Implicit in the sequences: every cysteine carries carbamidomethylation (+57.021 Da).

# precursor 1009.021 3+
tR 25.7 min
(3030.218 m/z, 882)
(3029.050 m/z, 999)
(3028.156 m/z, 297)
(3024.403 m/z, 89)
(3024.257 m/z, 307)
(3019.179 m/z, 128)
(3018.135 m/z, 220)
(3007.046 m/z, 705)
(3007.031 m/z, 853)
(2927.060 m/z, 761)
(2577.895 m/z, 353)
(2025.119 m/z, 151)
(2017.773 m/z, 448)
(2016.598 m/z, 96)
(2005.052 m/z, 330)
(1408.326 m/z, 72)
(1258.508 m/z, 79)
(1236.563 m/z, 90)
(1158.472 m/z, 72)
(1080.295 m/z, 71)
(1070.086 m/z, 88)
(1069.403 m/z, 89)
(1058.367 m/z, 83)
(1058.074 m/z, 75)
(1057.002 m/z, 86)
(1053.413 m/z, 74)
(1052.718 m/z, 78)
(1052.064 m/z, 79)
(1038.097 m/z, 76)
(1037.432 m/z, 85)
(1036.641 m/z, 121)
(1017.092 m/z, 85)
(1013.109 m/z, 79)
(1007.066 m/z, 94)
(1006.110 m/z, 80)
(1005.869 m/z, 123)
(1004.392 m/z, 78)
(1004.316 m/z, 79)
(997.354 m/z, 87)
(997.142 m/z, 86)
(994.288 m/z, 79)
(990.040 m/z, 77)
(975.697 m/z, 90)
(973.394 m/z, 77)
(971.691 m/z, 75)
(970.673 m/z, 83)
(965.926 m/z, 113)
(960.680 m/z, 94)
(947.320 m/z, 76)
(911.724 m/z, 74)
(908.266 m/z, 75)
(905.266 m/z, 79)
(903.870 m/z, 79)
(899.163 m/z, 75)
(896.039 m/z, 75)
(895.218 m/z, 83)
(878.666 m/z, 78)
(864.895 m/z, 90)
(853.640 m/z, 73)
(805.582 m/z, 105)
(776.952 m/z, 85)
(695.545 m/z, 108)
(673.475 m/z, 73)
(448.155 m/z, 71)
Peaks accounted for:
1058.37  y16++
2577.90  y20
448.16  b4
First choice: EGM[Oxidation]NPSYDEY[Phospho]ADSDEDQHDAY[Phospho]LER (less likely); alternatively EGM[Oxidation]NPSYDEYADS[Phospho]DEDQHDAY[Phospho]LER (less likely); alternatively EGM[Oxidation]NPSYDEY[Phospho]ADS[Phospho]DEDQHDAYLER (less likely)
Neutral mass: 3024.041 Da

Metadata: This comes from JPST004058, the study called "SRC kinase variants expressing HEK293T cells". The biological material was derived from Homo sapiens. Recorded for this sample: strain: HEK293T; material: cell lysate; extract: TiO2 phosphopeptide enrichment. The enzyme used for digestion was trypsin.